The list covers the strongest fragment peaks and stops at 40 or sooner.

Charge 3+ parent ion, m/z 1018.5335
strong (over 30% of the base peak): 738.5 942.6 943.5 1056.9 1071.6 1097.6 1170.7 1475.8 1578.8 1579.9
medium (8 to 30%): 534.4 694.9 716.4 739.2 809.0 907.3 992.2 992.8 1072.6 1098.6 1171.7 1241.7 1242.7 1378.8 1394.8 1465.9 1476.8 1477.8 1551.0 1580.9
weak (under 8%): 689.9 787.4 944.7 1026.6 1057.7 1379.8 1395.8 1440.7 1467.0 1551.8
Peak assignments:
  689.9 y12^2
  716.4 y6
  738.5 y13^2
  787.4 b7
  907.3 b18^2
  942.6 y8
  943.5 y8+i
  992.2 b20^2
  1026.6 b10
  1056.9 b21^2
  1071.6 y9
  1072.6 y9+i
  1097.6 b11
  1098.6 b11+i
  1170.7 y10
  1171.7 y10+i
  1241.7 y11
  1242.7 y11+i
  1378.8 y12
  1379.8 y12+i
  1394.8 b14
  1395.8 b14+i
  1440.7 b28^2
  1475.8 y13
  1476.8 y13+i
  1578.8 b16
  1579.9 b16+i
Peptide: [+42.0106]-SSVLSDRPAAAPAEALPHAVEPEMTPLVR
ID confidence: good, 90%
Close rivals: n/a
Modified residues: acetylation on the N-terminus; Formula: C133H217N37O43S; Precursor mass error: +4.4 ppm; Explained intensity: 85%; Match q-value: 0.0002; Species: Acidithiobacillus caldus; Measured neutral mass: 3052.579 Da

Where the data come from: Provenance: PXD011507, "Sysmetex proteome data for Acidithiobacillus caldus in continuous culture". The sample under study is from Acidithiobacillus caldus. Sample details: strain: DSM 8584; genome: GCF_000175575.2; setting: axenic continuous culture, 38 °C; medium: Mackintosh basal salt medium with 5 mM potassium tetrathionate, pH 2.0. The enzyme used for digestion was trypsin. Instrument: LTQ Orbitrap Elite; fragmentation: CID. Fragment masses are of low resolution, good to about 0.5 m/z.